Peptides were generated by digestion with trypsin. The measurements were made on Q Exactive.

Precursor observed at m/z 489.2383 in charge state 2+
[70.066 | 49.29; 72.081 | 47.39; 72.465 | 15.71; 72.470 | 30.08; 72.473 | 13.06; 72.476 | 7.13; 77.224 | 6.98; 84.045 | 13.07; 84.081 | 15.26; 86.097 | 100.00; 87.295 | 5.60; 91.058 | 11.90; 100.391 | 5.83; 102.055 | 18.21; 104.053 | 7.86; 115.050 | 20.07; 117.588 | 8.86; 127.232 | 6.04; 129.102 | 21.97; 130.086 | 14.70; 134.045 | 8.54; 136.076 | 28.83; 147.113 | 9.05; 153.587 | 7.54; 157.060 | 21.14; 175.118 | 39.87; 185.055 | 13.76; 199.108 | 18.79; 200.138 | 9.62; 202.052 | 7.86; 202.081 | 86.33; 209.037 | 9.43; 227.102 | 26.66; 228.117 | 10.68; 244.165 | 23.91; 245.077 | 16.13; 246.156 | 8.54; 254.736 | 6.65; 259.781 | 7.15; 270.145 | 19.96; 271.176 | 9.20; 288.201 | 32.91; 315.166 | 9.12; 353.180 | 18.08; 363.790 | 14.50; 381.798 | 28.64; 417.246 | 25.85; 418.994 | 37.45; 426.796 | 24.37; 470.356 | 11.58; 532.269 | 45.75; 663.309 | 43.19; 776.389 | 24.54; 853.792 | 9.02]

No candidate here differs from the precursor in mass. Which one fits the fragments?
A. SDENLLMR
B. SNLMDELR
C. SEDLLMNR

B = SNLMDELR.

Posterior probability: 99%
Annotated peaks: 175.118 = y1, 288.201 = y2, 417.246 = y3, 532.269 = y4, 663.309 = y5, 776.389 = y6, 202.081 = b2, 315.166 = b3, 271.176 = y2-NH3, 185.055 = b2-NH3, 84.045 = imm(E-H2O), 86.097 = imm(L/I), 102.055 = imm(E), 104.053 = imm(M)